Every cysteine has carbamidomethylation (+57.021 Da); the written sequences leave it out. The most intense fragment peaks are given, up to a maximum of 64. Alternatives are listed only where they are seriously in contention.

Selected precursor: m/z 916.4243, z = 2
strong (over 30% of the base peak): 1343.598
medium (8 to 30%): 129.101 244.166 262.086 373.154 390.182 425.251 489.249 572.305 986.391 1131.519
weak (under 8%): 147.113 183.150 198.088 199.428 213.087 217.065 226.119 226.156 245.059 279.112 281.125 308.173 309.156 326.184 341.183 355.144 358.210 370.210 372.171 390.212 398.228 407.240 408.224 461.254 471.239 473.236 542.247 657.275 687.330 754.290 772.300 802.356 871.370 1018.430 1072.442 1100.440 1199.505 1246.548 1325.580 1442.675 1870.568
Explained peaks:
m/z 147.113: y1 +K
m/z 244.166: y2 +P
m/z 358.210: y3 +N
m/z 473.236: y4 +D
m/z 572.305: y5 +V
m/z 687.330: y6 +D
m/z 802.356: y7 +D
m/z 1018.430: y9 +TD
m/z 1131.519: y10 +L
m/z 1246.548: y11 +D
m/z 1343.598: y12 +P
m/z 1442.675: y13 +V
m/z 262.086: b2 +M[+15.9949]N
m/z 390.182: b3 +K
m/z 489.249: b4 +V
m/z 129.101: y1-18
m/z 226.156: y2-18
m/z 341.183: y3-17
m/z 1325.580: y12-18
m/z 198.088: b2-64
m/z 245.059: b2-17
m/z 326.184: b3-64
m/z 372.171: b3-18
m/z 373.154: b3-17
m/z 425.251: b4-64
m/z 471.239: b4-18
m/z 461.254: a4
m/z 213.087: internal PD
m/z 542.247: internal PDLTD
m/z 657.275: internal PDLTDD
Interpretation: M[+15.9949]NKVPDLTDDDVDNPK
Assignment confidence: 0.99
Modifications: oxidation on M1
Chemical formula: C75H122N20O31S
Intensity explained: 82%
Cleavages seen: 13 of 15
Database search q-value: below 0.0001

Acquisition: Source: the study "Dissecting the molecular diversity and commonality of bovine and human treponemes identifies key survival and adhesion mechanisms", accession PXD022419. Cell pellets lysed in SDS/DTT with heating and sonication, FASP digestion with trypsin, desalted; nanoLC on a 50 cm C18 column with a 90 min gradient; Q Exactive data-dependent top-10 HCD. Recorded for this sample: organism: Treponema phagedenis; material: cell pellet. The enzyme used for digestion was trypsin. Acquisition was done on Q Exactive.